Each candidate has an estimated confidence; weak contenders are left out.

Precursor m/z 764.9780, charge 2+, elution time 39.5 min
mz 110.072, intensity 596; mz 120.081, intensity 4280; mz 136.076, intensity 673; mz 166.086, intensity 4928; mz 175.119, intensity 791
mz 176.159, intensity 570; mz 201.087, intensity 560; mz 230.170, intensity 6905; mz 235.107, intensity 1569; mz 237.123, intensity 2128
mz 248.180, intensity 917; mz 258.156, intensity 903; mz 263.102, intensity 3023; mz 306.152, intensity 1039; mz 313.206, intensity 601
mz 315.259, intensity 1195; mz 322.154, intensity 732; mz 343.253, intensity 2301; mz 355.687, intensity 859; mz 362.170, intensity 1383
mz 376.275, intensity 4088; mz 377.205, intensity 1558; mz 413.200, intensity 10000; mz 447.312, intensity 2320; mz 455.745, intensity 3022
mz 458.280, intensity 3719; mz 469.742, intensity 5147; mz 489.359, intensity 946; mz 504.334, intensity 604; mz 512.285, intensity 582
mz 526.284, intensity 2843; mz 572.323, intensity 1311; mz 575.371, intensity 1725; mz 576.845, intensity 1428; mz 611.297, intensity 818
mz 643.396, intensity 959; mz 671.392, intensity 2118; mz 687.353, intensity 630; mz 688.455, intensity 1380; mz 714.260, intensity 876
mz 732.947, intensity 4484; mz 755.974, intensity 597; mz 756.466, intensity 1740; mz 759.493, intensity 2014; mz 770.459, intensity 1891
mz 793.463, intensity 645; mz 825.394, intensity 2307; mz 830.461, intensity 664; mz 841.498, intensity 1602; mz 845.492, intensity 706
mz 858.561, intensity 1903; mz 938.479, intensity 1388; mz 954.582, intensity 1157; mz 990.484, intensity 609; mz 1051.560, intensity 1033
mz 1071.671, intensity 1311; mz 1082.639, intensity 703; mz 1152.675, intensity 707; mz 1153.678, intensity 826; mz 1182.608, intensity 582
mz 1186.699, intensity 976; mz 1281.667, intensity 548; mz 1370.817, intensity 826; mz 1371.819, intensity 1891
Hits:
1. [+229.1629]-IDNVVALQAK[+229.1629]: 0.99
Modified residues: a TMT 6/10/11-plex tag on the N-terminus and a TMT 6/10/11-plex tag on K10; Formula: C63[13C]8H123N15[15N]2O19; Cleavages seen: 9 of 9; From protein: AarF/ABC1/UbiB kinase family protein (DQK91_20570, A0A6P1ZCA6); Species: Oceanidesulfovibrio marinus; Neutral mass: 1527.941 Da; Residues the ladder does not order: none
Assignments:
ion	m/z
y1	376.275
y2	447.312
y3	575.371
y4	688.455
y5	759.493
y6	858.561
y8	1071.671
y9	1186.699
b1	343.253
b2	458.280
b3	572.323
b4	671.392
b5	770.459
b6	841.498
b7	954.582
b8	1082.639
b9	1153.678
a1	315.259
a4	643.396
prec-H2O++	755.974
prec-NH3++	756.466
cleaved tag	230.170

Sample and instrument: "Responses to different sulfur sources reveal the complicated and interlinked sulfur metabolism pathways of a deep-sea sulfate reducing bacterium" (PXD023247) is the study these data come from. Species of origin: Oceanidesulfovibrio marinus. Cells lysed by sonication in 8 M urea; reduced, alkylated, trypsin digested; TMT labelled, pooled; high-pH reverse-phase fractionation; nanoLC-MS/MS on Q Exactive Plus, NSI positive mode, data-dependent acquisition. Peptides were produced with trypsin as the protease. Instrument: Q Exactive Plus, HCD.